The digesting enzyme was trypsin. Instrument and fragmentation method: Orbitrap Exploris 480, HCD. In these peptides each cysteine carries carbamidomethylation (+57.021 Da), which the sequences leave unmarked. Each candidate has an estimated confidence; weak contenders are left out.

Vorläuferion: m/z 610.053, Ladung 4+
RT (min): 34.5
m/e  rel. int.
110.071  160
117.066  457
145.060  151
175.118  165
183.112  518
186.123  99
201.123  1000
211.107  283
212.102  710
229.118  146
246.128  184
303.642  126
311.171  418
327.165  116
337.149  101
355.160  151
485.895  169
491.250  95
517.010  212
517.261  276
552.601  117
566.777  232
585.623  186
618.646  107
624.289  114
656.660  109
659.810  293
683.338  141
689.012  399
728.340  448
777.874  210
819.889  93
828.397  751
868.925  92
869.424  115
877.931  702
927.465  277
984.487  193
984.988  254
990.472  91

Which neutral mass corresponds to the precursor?
2436.183 Da, found by subtracting 1.00728 from the m/z and multiplying the difference by 4.

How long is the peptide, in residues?
It contains 22 residues.

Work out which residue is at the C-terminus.
The residue is arginine (R).

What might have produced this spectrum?
  EVGSPNVVTVHADVSKPDDCRR [high, 99%]

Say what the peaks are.
175.118: y1
491.250: y3
246.128: y3²⁺
303.642: y4²⁺
566.777: y9²⁺
624.289: y10²⁺
659.810: y11²⁺
728.340: y12²⁺
485.895: y12³⁺
777.874: y13²⁺
828.397: y14²⁺
552.601: y14³⁺
877.931: y15²⁺
585.623: y15³⁺
927.465: y16²⁺
618.646: y16³⁺
984.487: y17²⁺
656.660: y17³⁺
689.012: y18³⁺
229.118: b2
683.338: b7
819.889: y14-NH3²⁺
868.925: y15-H2O²⁺
869.424: y15-NH3²⁺
211.107: b2-H2O
355.160: b4-H2O
201.123: a2
117.066: int GS-CO
145.060: int GS
212.102: int PN
311.171: int PNV
110.071: immonium H
984.988: y17²⁺ iso1

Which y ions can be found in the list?
y1, y3, y4, y9, y10, y11, y12, y13, y14, y15, y16, y17 and y18.

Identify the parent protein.
Short-chain dehydrogenase reductase (A4US35, Brassica napus), residues 93 to 114 (shared; other genes: 5).

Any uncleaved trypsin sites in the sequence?
The missed-cleavage count is 1, with no cut after R21.

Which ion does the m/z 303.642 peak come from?
At m/z 303.642: y4²⁺, corresponding to the last 4 residues (DCRR), charge 2+.